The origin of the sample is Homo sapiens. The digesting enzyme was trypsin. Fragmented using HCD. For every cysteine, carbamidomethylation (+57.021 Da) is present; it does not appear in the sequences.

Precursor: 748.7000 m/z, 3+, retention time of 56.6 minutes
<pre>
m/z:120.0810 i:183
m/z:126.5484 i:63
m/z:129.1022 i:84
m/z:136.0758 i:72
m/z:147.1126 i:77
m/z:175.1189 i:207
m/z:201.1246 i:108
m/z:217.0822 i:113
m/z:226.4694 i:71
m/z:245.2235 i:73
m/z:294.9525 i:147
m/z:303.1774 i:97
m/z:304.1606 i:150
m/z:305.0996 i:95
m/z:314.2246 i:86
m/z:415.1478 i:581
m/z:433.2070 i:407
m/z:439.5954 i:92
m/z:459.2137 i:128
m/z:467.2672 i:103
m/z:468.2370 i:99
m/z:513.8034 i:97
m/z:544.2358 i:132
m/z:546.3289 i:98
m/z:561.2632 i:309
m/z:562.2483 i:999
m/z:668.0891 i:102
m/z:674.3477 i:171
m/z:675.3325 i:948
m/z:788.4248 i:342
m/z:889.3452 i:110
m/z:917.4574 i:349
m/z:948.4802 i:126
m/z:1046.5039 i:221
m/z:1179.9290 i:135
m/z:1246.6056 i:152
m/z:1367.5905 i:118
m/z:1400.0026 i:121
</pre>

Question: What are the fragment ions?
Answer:
562.2483	y4
675.3325	y5
415.1478	b4-H2O
433.2070	y3
917.4574	y7
788.4248	y6
1046.5039	y8
175.1189	y1
1246.6056	y10
304.1606	y2
544.2358	y4-H2O
948.4802	y16-NH3++
217.0822	b2
201.1246	int SI

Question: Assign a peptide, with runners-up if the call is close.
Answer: ESDTPLQQVSIEEILEEQ[+0.9840]R
Confidence: 0.99

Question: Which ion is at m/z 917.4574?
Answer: m/z 917.4574, ion y7, the last 7 residues (EILEEQR), charge 1+.

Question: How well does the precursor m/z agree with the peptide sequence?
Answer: The error is -1.0 ppm, given a calculated m/z of 748.7008.

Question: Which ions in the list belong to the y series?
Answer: y1, y2, y3, y4, y5, y6, y7, y8 and y10.

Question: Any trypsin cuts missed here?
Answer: Missed sites: 0.